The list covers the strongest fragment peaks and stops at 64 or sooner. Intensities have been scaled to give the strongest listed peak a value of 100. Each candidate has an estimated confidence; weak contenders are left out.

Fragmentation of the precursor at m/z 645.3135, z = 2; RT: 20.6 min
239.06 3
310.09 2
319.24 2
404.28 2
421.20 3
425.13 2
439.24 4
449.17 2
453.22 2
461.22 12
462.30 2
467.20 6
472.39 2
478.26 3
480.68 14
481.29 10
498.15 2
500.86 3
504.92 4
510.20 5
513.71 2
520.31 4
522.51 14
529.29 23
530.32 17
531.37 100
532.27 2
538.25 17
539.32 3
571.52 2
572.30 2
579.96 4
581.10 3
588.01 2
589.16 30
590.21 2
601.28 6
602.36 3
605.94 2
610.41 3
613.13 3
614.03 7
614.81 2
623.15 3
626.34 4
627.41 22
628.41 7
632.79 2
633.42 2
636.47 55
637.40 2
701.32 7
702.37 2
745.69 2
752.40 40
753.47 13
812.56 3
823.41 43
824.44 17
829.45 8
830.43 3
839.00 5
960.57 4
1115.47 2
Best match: IDTHAYQGTQR, firm
Bond coverage: 8 of 10
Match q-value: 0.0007
Protein: O-Glycosyl hydrolase (SAMN02745229_00722, A0A1M5U546)
Location: 355-365
Precursor neutral mass: 1288.612 Da
Assigned peaks:
y3 404.28
y4 461.22
y5 589.16
y6 752.40
y7 823.41
y8 960.57
y8^2 480.68
y9^2 531.37
b4 467.20
b5 538.25
b6 701.32
b7 829.45
b10 1115.47
y9-H2O^2 522.51
b4-H2O 449.17
b5-H2O 520.31
a4 439.24
precursor-H2O^2 636.47
y4 13C 462.30
b5 13C 539.32
y5 13C 590.21
b6 13C 702.37
y6 13C 753.47
y7 13C 824.44
b7 13C 830.43

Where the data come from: The sample: medium: YCFA medium. Protease: trypsin. The fragments were produced by CID. Fragments were measured at unit resolution, so match them within 0.5 m/z.